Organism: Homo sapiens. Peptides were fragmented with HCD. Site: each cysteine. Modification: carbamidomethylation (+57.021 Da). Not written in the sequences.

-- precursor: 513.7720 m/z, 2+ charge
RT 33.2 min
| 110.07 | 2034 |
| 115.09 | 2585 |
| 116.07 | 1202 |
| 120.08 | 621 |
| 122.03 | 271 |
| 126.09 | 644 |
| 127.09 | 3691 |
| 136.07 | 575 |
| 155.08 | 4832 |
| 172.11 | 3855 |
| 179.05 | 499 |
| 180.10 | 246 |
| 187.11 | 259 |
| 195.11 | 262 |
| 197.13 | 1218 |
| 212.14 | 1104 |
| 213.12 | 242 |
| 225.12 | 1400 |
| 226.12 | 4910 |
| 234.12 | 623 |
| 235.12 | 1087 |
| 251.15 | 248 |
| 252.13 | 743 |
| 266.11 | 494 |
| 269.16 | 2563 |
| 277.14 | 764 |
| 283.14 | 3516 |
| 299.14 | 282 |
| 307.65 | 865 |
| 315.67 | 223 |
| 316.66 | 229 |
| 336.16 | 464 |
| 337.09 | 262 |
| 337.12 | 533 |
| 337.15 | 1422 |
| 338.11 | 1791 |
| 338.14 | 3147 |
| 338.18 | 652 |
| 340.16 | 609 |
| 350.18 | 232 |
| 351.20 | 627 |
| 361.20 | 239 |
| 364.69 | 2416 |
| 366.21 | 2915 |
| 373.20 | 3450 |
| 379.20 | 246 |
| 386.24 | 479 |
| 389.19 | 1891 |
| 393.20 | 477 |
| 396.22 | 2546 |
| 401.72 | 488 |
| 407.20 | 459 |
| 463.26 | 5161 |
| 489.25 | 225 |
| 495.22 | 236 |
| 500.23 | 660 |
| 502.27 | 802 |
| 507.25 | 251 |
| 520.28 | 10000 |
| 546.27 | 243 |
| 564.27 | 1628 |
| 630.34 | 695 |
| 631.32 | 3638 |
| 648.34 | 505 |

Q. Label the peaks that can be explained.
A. 520.28: y5 | 463.26: y4 | 226.12: int(PQ) | 155.08: int(GP) | 127.09: int(GP-CO) | 631.32: y6-NH3 | 283.14: int(GPQ) | 373.20: y7++ | 366.21: y3 | 269.16: y2 | 396.22: int(LGPQ) | 364.69: y7-NH3++ | 110.07: imm. H | 389.19: int(GPPH) | 564.27: b6 | 225.12: b2 | 197.13: a2 | 235.12: int(PH) | 252.13: int(GPP) | 351.20: a4 | 340.16: int(GPQG) | 648.34: y6 | 401.72: y8++ | 393.20: y8-NH3++ | 195.11: int(PP) | 507.25: b5 | 251.15: y2-H2O | 379.20: b4 | 546.27: b6-H2O | 489.25: b5-H2O

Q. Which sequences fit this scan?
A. [-17.0265]-QLGPQGPPHL (high)

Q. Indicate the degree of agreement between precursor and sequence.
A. Error in ppm: 0.0 (calculated m/z 513.7720).

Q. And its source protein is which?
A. Gastrin (GAST, P01350), residues 59 to 68.